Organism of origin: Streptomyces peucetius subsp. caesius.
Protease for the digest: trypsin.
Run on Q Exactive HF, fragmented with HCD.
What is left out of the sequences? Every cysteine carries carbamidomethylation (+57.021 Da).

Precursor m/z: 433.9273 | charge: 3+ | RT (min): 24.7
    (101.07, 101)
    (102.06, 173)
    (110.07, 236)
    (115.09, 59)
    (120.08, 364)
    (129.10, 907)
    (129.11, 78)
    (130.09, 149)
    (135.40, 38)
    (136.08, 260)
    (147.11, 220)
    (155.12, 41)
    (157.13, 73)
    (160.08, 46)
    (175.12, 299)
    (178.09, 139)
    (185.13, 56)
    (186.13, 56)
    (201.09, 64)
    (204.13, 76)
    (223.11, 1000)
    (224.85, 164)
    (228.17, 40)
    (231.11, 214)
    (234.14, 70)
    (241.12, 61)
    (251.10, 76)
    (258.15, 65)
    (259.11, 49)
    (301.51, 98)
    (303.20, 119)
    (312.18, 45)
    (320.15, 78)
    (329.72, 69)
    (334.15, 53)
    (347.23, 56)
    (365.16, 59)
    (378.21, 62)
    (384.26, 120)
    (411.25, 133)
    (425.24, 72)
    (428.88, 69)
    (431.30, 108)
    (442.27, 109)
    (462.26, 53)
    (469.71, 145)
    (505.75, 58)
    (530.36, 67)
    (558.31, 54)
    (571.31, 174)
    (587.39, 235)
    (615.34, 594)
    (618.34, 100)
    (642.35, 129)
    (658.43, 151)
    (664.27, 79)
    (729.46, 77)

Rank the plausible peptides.
KEALEAAGVKVGK (firm)

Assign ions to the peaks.
147.11 is y1, 204.13 is y2, 303.20 is y3, 431.30 is y4, 530.36 is y5, 587.39 is y6, 658.43 is y7, 329.72 is y7²⁺, 729.46 is y8, 258.15 is b2, 442.27 is b4, 571.31 is b5, 642.35 is b6, 129.10 is y1-H2O, 130.09 is y1-NH3, 186.13 is y2-H2O, 241.12 is b2-NH3, 425.24 is b4-NH3, 384.26 is internal-GVKV, 102.06 is imm. E

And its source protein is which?
Succinate--CoA ligase [ADP-forming] subunit alpha (sucD, A0ABY6IDA1), residues 267 to 279.

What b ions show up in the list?
b2, b4, b5 and b6.

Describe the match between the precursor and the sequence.
Error in ppm: +3.3 (calculated m/z 433.9259).

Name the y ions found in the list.
y1, y2, y3, y4, y5, y6, y7 and y8.